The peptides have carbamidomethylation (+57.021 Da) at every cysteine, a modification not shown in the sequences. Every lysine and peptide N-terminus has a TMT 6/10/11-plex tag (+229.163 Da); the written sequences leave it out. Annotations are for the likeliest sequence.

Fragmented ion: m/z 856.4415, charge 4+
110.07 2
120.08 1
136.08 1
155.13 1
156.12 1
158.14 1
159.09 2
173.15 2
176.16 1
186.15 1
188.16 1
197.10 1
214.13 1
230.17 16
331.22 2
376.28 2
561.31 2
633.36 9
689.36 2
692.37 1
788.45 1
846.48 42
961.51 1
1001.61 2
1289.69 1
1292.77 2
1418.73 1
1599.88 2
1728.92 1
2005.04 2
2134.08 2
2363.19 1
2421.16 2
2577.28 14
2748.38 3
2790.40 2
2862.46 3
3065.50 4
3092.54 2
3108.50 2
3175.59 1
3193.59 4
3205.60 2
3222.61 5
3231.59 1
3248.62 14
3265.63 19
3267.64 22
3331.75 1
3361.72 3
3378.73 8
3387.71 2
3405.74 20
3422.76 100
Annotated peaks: {"3422.76": "parent", "846.48": "y5", "230.17": "whole tag", "2577.28": "b18", "633.36": "y3", "2862.46": "y20", "376.28": "y1", "561.31": "b3", "2790.40": "b20", "3092.54": "y22", "2134.08": "b14", "331.22": "b1", "1599.88": "b10", "1292.77": "b7", "2005.04": "b13", "1728.92": "b11", "1289.69": "y9", "1418.73": "y10", "961.51": "y6", "120.08": "imm(F)", "2363.19": "b16"}
Putative peptide: TTEINFKVGEEFEEQTVDGRPCK, carrying a sodium ion in place of a proton (+21.982 Da) at an undetermined site (90%)
Protein: Cellular retinoic acid-binding protein 2 (CRABP2, P29373) | Residues: 61-83

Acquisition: Sample from Homo sapiens. Recorded for this sample: strain: iPSC line with NKX2-1 GFP and SFTPC tdTomato reporters; material: iPSC-derived alveolar epithelial type 2 cells; genotype: doxycycline-inducible KRAS G12D in AAVS1; extract: whole proteome; tmt mix: doxycycline vs vehicle. The proteins were cleaved with trypsin. The spectra were recorded on Q Exactive HF-X. Note that fragments of known charge are reported as if singly charged.